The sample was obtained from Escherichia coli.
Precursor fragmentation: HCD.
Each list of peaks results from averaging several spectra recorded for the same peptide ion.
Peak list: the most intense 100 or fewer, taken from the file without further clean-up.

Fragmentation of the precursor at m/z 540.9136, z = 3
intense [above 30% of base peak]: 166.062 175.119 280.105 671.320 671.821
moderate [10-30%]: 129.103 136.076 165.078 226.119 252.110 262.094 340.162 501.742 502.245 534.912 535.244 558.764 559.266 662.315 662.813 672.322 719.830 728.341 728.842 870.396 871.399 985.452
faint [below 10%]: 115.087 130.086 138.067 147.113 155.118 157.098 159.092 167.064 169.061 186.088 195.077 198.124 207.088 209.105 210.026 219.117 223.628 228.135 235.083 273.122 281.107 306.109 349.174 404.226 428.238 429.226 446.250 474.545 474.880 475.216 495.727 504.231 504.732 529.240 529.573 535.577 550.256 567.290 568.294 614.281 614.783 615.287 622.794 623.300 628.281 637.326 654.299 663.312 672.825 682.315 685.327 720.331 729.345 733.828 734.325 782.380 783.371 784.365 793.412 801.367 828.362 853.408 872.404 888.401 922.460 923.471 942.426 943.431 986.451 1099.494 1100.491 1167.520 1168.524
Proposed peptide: (fo)-HNPQNPSWADRDR (prob. 99%)
Modified residues: formylation on the N-terminus
Formula: C67H97N25O23
Monoisotopic mass: 1619.7189 Da
Cleavages seen: 7 of 12
Species: Escherichia coli
Ion assignments:
671.320 → y11^2
671.821 → y11^2 isotope
166.062 → b1
280.105 → b2
175.119 → y1
672.322 → y11^2 2nd isotope
252.110 → a2
262.094 → b2-H2O
535.244 → parent-NH3^3
558.764 → y9^2
501.742 → y8^2
534.912 → parent-H2O^3
728.842 → y12^2 isotope
662.813 → y11-NH3^2
226.119 → internal-PQ
340.162 → internal-NPQ
728.341 → y12^2
662.315 → y11-H2O^2
985.452 → y8-NH3
502.245 → y8^2 isotope
719.830 → y12-NH3^2
559.266 → y9^2 isotope
535.577 → parent-NH3^3 isotope
720.331 → y12-NH3^2 isotope
663.312 → y11-NH3^2 isotope
223.628 → y3^2
622.794 → y10^2
428.238 → y3-H2O
1099.494 → y9-NH3
138.067 → a1
623.300 → y10^2 isotope
986.451 → y8-NH3 isotope
801.367 → y6-NH3
446.250 → y3
159.092 → imm. W
550.256 → y9-NH3^2
729.345 → y12^2 2nd isotope
167.064 → b1 isotope
281.107 → b2 isotope
198.124 → internal-PQ-CO
888.401 → y7-NH3
273.122 → y2-NH3
672.825 → y11^2 3rd isotope
1100.491 → y9-NH3 isotope
429.226 → y3-NH3